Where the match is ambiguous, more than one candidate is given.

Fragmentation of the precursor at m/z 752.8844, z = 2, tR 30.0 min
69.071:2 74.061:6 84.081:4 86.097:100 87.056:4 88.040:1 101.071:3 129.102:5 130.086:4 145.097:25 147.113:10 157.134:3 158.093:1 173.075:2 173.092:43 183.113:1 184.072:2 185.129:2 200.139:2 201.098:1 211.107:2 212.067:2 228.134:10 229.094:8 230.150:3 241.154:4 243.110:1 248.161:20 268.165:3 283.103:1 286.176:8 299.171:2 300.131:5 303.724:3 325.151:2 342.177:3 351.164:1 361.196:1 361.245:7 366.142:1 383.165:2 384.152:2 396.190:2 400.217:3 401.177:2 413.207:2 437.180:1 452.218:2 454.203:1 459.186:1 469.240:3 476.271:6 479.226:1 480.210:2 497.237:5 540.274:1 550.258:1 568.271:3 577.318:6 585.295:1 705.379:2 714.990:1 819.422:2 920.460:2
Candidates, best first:
* TAINNATNQTDITK (confident, 99%)
Calculated monoisotopic mass: 1503.7529 Da
Precursor error: +0.9 ppm
Intensity explained: 86%
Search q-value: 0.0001
Protein's organism: Fructobacillus tropaeoli
Precursor neutral mass: 1503.754 Da
Stretches of unproven order: T1-A2, N5-A6
Peak identities: 74.061 a1; 84.081 K-NH3 immonium; 86.097 L/I immonium; 87.056 N immonium; 88.040 D immonium; 101.071 Q immonium; 129.102 y1-H2O; 130.086 y1-NH3; 145.097 a2; 147.113 y1; 157.134 int(AI-CO); 173.092 b2; 185.129 int(AI); 200.139 int(IN-CO); 201.098 int(NN-CO); 228.134 int(IN); 229.094 int(NN); 230.150 y2-H2O; 243.110 int(NQ); 248.161 y2; 268.165 b3-H2O; 286.176 b3; 299.171 int(AIN); 300.131 int(NNA); 342.177 int(INN); 361.245 y3; 400.217 b4; 401.177 int(NNAT); 459.186 int(NQTD); 476.271 y4; 497.237 b5-NH3; 568.271 b6-NH3; 577.318 y5; 585.295 b6; 705.379 y6; 819.422 y7

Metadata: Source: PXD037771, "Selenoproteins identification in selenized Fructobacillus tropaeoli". The sample under study is from Fructobacillus tropaeoli. The sample: strain: CRL 2034; material: cell-free extract; medium: MRSf; time: 24 h growth; extract: size-exclusion chromatography selenium peak fraction, trypsin digest. Protease used: trypsin. Fragmentation by HCD; spectra measured on Q Exactive HF.